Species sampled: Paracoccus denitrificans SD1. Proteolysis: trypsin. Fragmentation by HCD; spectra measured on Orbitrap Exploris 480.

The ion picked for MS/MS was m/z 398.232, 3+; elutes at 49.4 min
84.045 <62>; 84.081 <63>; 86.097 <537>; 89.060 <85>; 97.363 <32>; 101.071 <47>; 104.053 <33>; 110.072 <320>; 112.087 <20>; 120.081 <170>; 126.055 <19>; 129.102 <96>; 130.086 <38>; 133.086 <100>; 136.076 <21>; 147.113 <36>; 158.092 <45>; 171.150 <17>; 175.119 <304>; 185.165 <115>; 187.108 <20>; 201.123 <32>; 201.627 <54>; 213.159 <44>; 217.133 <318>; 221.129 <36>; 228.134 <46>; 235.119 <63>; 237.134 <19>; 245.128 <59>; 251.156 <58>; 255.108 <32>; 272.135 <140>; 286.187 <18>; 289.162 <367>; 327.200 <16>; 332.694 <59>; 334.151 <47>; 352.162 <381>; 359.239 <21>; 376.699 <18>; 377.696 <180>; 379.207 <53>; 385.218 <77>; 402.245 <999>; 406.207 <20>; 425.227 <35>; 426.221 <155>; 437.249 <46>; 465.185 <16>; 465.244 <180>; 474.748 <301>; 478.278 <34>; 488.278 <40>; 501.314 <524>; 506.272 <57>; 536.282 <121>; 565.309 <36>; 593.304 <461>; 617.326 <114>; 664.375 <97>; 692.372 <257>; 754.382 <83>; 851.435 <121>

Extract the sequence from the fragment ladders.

Neutral mass 1191.674 Da (precursor m/z 398.232, 3+).

y series read C-terminus first; origin at water plus a proton (19.018):
y1 175.119: +156.101 = R
y2 289.162: +114.043 = N
y3 402.245: +113.083 = L/I
y4 501.314: +99.069 = V
From the last y ion to the whole peptide (MH+): 691.37 = a gap (residues unknown)

Reading the b ions from the N-terminus, with a proton (1.007) as the start:
b ion 352.162: +351.155 = a gap (residues unknown)
b ion 465.244: +113.082 = L/I
b ion 536.282: +71.038 = A
b ion 593.304: +57.022 = G
b ion 692.372: +99.068 = V

So far the sequence reads {351.155}LAGVVLNR, with masses in place of the unread parts. L = Leu or Ile.

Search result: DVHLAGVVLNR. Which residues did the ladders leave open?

Gap 351.155 -> DVH (351.154)
Calculated mass 1191.672 Da; observed 1191.674 Da.

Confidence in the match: confident
Explained peaks:
m/z 86.097: imm(L/I)
m/z 110.072: imm(H)
m/z 112.087: imm(R-NH3)
m/z 158.092: y1-NH3
m/z 175.119: y1
m/z 185.165: internal-VL-CO
m/z 187.108: a2
m/z 201.627: y3++
m/z 213.159: internal-VL
m/z 228.134: internal-LN
m/z 237.134: internal-VH
m/z 272.135: y2-NH3
m/z 289.162: y2
m/z 327.200: internal-VLN
m/z 334.151: b3-H2O
m/z 352.162: b3
m/z 379.207: internal-HLAG
m/z 385.218: y3-NH3
m/z 402.245: y3
m/z 437.249: a4
m/z 465.244: b4
m/z 501.314: y4
m/z 536.282: b5
m/z 565.309: a6
m/z 593.304: b6
m/z 664.375: a7
m/z 692.372: b7